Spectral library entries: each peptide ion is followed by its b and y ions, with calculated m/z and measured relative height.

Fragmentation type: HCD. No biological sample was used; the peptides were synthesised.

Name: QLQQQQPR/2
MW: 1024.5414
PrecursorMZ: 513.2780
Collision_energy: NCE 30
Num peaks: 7
175.119 23 y1+
242.150 23 b2+
272.172 100 y2+
400.230 21 y3+
528.289 59 y4+
656.347 69 y5+
784.406 84 y6+

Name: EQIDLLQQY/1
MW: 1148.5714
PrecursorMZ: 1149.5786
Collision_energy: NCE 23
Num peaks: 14
182.081 4 y1+
258.108 4 b2+
310.140 15 y2+
371.193 7 b3+
438.198 54 y3+
486.219 12 b4+
551.282 34 y4+
599.304 59 b5+
664.366 16 y5+
712.388 100 b6+
779.393 16 y6+
840.446 93 b7+
892.477 14 y7+
968.505 93 b8+

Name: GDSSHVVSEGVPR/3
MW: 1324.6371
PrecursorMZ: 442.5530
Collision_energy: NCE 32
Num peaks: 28
136.589 5 y2++
173.056 17 b2+
175.119 22 y1+
186.124 1 y3++
242.593 1 b5++
260.088 1 b3+
272.172 70 y2+
279.156 1 y5++
292.127 1 b6++
322.672 1 y6++
341.661 1 b7++
371.240 8 y3+
428.262 100 y4+
478.209 1 b10++
484.179 16 b5+
490.270 8 y9++
533.786 2 y10++
557.304 24 y5+
577.302 6 y11++
583.247 27 b6+
644.336 53 y6+
682.315 10 b7+
743.405 29 y7+
769.348 3 b8+
842.473 15 y8+
898.390 1 b9+
955.412 3 b10+
979.532 1 y9+